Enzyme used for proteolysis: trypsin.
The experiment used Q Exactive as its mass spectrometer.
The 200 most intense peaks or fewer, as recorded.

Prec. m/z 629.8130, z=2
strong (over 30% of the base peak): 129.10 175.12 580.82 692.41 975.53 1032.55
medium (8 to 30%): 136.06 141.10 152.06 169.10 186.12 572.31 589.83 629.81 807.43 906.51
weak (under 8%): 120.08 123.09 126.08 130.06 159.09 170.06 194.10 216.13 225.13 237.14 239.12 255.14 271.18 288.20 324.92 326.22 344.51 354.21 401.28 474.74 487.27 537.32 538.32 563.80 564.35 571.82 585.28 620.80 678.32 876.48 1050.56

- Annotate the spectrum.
  175.12 y(1), 288.20 y(2), 401.28 y(3), 564.35 y(4), 692.41 y(5), 807.43 y(6), 906.51 y(7), 186.12 b(2), 271.18 y(2)-NH3, 975.53 y(8)-H3PO4, 1032.55 y(9)-H3PO4, 169.10 b(2)-NH3, 255.14 b(3)-H3PO4, 354.21 b(4)-H3PO4, 580.82 p-H3PO4²⁺, 620.80 p-H2O²⁺, 629.81 p²⁺

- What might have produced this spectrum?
  KGS(+79.97)VDQYLLR - confident

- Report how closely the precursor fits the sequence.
  The theoretical value, m/z 629.8132, yields a relative error of -0.3 ppm.

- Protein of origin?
  E3 ubiquitin-protein ligase RNF169 (RNF169, Q8NCN4), residues 691 to 700.

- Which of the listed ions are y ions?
  y1, y2, y3, y4, y5, y6 and y7.

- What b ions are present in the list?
  b2.